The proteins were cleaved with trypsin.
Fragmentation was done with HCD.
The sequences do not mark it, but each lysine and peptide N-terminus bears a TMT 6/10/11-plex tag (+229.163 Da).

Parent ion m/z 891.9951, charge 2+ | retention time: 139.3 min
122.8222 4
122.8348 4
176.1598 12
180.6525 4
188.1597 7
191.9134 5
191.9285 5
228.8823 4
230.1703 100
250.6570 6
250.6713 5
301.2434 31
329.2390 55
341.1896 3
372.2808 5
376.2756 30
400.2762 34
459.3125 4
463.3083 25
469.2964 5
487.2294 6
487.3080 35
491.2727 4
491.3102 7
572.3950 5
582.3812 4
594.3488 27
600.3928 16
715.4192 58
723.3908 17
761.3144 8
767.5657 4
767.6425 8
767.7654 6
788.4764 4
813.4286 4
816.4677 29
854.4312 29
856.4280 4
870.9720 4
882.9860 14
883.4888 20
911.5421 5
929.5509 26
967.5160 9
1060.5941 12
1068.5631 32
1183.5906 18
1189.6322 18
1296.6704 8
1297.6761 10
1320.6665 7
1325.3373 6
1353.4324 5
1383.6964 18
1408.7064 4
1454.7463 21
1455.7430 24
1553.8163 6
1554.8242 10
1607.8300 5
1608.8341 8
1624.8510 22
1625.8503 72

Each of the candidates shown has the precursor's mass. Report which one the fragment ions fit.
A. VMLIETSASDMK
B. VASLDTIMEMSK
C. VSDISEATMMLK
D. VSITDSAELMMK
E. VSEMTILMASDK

Candidate B: VASLDTIMEMSK. b and y ions matched: 3 for A, 21 for B, 3 for C, 3 for D and 4 for E.

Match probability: 99%
Identified fragments:
whole tag	230.17
a1	301.24
b1	329.24
a2	372.28
y1	376.28
b2	400.28
a3	459.31
y2	463.31
b3-H2O	469.30
b3	487.31
a4	572.40
b4-H2O	582.38
y3	594.35
b4	600.39
b5	715.42
y4	723.39
a6	788.48
b6	816.47
y5	854.43
p-H2O 2+	882.99
p-H2O 2+ M+1	883.49
b7-H2O	911.54
b7	929.55
y6	967.52
b8	1060.59
y7	1068.56
y8	1183.59
b9	1189.63
y9	1296.67
y9 M+1	1297.68
b10	1320.67
y10	1383.70
y11	1454.75
y11 M+1	1455.74